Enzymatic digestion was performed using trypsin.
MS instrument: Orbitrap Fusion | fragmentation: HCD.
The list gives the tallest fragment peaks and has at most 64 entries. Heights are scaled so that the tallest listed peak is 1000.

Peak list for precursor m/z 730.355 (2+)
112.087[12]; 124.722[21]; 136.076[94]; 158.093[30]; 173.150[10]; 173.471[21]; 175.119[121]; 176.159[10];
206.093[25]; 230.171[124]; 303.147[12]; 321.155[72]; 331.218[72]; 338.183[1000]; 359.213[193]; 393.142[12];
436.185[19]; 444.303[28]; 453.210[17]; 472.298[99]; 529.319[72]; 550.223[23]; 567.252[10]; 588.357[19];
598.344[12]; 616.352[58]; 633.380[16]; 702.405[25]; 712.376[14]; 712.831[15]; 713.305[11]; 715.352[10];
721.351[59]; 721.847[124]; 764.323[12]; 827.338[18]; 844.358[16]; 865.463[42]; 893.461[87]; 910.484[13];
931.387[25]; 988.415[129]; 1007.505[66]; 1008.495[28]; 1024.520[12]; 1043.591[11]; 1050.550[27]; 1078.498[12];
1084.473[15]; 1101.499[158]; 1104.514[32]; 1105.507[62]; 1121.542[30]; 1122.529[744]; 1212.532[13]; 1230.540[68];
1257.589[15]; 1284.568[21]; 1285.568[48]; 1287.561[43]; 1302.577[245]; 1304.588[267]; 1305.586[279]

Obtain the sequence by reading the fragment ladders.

The precursor sits at m/z 730.355 with charge 2+, so the neutral mass is 1458.695 Da.

Series: y; read from: C-terminus; start: water plus a proton (19.018):
y1 175.119: +156.101 = R
y2 338.183: +163.064 = Y
y3 453.210: +115.027 = D
y4 567.252: +114.042 = N
y6 844.358: +277.106 = tentatively N + Y, order unknown
y7 931.387: +87.029 = S
y8 988.415: +57.028 = G
y9 1101.499: +113.084 = L/I
The gap from the last y ion to the whole peptide (MH+) is 358.20, which corresponds to E with the terminal +229.16

b ladder, starting at 1.007 for a proton, read from the N-terminus:
b1 359.213: +358.206 = E with the terminal +229.16
b2 472.298: +113.085 = L/I
b3 529.319: +57.021 = G
b4 616.352: +87.033 = S
b6 893.461: +277.109 = tentatively N + Y, order unknown
b7 1007.505: +114.044 = N
b8 1122.529: +115.024 = D
Last b -> MH+ - H2O (whole peptide): 319.16 = tentatively R + Y, order unknown

So far the sequence reads [+229.1629]-ELGS[277.109]NDYR, with masses in place of the unread parts. L is written for L/I.

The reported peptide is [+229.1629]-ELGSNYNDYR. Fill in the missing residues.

NY accounts for the 277.109 gap (calc. 277.106).
The peptide's calculated mass is 1458.694 Da.

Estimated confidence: firm, 99%
Explained peaks: R-NH3 immonium 112.09, Y immonium 136.08, y1-NH3 158.09, y1 175.12, intact tag 230.17, y2-NH3 321.16, a1 331.22, y2 338.18, b1 359.21, internal-YND 393.14, y3-NH3 436.19, a2 444.30, y3 453.21, b2 472.30, b3 529.32, y4-NH3 550.22, y4 567.25, a4 588.36, b4-H2O 598.34, b4 616.35, precursor-H2O(2+) 721.35, precursor-NH3(2+) 721.85, y6-NH3 827.34, y6 844.36, a6 865.46, b6 893.46, y7 931.39, y8 988.42, b7 1007.51, y9-NH3 1084.47, y9 1101.50, b8-H2O 1104.51, b8-NH3 1105.51, b8 1122.53